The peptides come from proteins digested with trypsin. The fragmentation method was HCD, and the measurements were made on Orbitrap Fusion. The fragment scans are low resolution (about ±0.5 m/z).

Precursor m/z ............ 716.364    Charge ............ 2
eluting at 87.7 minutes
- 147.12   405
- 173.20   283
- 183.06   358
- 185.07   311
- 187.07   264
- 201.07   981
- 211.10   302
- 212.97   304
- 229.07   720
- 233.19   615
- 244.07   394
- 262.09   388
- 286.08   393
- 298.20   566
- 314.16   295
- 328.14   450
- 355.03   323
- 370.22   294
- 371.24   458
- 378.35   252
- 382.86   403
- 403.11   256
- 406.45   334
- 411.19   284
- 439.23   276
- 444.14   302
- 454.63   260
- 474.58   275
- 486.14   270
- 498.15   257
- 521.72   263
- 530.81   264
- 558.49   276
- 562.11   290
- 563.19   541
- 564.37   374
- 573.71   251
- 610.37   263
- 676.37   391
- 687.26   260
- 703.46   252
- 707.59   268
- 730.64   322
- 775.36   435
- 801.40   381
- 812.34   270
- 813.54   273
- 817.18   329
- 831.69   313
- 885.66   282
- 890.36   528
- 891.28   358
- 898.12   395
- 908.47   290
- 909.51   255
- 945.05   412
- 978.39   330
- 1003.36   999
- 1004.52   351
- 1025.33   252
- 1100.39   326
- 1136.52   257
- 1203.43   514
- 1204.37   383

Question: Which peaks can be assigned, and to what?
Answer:
147.12: y1
262.09: y2
563.19: y5
676.37: y6
775.36: y7
890.36: y8
1003.36: y9
1203.43: y11
229.07: b2
211.10: b2-H2O
411.19: b4-H2O
908.47: b9-H2O
201.07: a2
707.59: parent-H2O(2+)
891.28: y8 iso1
1004.52: y9 iso1
1204.37: y11 iso1

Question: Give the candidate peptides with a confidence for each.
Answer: {"EVSLIDVLGDEDK": "99%"}